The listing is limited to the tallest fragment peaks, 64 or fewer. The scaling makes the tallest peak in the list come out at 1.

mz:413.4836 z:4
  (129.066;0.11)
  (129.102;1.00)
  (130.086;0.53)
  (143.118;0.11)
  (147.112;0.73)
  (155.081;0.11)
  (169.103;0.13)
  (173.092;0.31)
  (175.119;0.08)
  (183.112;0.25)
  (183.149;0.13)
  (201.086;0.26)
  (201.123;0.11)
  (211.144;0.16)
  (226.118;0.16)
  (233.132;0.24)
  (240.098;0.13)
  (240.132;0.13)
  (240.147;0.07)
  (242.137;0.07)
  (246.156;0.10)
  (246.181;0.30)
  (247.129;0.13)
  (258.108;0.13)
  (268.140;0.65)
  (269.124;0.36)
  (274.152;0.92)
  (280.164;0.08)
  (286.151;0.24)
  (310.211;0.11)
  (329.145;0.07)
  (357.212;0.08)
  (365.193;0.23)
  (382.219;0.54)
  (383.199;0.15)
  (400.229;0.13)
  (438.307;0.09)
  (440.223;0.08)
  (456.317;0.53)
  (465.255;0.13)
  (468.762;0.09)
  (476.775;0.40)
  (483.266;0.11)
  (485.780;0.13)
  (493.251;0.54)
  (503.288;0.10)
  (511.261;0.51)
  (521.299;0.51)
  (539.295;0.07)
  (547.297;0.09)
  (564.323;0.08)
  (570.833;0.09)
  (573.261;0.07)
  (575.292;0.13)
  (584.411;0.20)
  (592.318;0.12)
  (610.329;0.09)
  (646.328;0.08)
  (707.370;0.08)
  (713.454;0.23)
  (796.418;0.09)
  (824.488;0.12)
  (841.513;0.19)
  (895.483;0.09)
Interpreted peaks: y1-H2O (129.102), y1 (147.112), b2-H2O (268.140), internal RPQ (382.219), b4-H2O (493.251), y4 (456.317), y1-NH3 (130.086), y9++ (521.299), b4 (511.261), y8-H2O++ (476.775), b2-NH3 (269.124), internal AE-CO (173.092), y2 (246.181), internal AE (201.086), b2 (286.151), y6 (713.454), b3-H2O (365.193), y5 (584.411), y7 (841.513), internal PI (211.144), internal PQ (226.118), b3 (383.199), internal EQ-H2O (240.098), internal EQ (258.108), y8++ (485.780), b4-H2O++ (247.129), internal PI-CO (183.149), y7-NH3 (824.488), b5-H2O (592.318), a4 (483.266), internal PIV (310.211), y10++ (570.833), y4-H2O (438.307), b5 (610.329), internal AEQ (329.145)
Possible identities: {"ERPQVAEQEKPIVK": "confident, 99%"}
PTMs: none | Molecular formula: C72H123N21O23 | Theoretical neutral mass: 1649.9101 Da

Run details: Sample from Marchantia polymorpha. Proteins were subjected to digestion with trypsin. Which instrument and fragmentation? Orbitrap Exploris 480 and HCD.